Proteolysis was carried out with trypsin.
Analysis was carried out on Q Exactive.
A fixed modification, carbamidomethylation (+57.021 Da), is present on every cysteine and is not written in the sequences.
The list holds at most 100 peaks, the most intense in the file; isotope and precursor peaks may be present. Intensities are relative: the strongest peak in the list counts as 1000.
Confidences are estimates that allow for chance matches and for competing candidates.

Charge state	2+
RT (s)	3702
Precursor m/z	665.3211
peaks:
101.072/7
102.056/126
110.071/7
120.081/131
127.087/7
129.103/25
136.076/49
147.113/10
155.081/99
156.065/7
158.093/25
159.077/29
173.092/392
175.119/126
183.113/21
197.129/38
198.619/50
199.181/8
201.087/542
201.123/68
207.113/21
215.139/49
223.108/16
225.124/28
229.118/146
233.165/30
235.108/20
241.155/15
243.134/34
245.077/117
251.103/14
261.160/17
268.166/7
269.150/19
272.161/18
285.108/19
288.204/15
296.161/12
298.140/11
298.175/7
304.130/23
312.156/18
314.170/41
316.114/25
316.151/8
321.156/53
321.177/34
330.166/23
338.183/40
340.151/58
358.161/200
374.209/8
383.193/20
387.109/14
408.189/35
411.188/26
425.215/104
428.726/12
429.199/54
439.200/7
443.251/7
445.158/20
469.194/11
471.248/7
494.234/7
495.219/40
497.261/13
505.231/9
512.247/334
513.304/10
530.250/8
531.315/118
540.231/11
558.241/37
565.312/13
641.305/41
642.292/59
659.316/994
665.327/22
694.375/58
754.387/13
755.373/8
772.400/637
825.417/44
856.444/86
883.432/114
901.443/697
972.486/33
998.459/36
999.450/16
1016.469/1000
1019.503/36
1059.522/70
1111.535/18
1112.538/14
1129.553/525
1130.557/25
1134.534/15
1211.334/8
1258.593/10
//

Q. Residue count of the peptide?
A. Length: 11 residues.

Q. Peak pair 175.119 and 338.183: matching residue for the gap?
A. For a gap of 163.064, the match is tyrosine (Y), with residue mass 163.063.

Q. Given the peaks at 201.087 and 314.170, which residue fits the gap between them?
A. Gap: 113.083 | Match: leucine or isoleucine (L/I) | Residue mass: 113.084

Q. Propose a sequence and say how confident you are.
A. AELDEIFSSYR
Certainty: very strong
Competing matches: none close

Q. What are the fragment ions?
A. 175.119 y1+ | 338.183 y2+ | 425.215 y3+ | 512.247 y4+ | 659.316 y5+ | 330.166 y5++ | 772.400 y6+ | 901.443 y7+ | 1016.469 y8+ | 1129.553 y9+ | 1258.593 y10+ | 201.087 b2+ | 314.170 b3+ | 429.199 b4+ | 558.241 b5+ | 158.093 y1-NH3+ | 321.156 y2-NH3+ | 408.189 y3-NH3+ | 494.234 y4-H2O+ | 495.219 y4-NH3+ | 641.305 y5-H2O+ | 642.292 y5-NH3+ | 754.387 y6-H2O+ | 755.373 y6-NH3+ | 883.432 y7-H2O+ | 998.459 y8-H2O+ | 999.450 y8-NH3+ | 1111.535 y9-H2O+ | 296.161 b3-H2O+ | 411.188 b4-H2O+ | 540.231 b5-H2O+ | 173.092 a2+ | 530.250 a5+ | 201.123 internal LD-CO | 207.113 internal FS-CO | 215.139 internal EL-CO | 223.108 internal SY-CO | 225.124 internal EL-H2O | 229.118 internal LD | 233.165 internal IF-CO | 235.108 internal FS | 243.134 internal EL | 245.077 internal DE | 251.103 internal SY | 261.160 internal IF | 340.151 internal ELD-H2O | 358.161 internal ELD | 471.248 internal LDEI | 505.231 internal DEIF | 102.056 immonium E | 120.081 immonium F | 136.076 immonium Y | 1112.538 y9-H2O+ isotope | 1130.557 y9+ isotope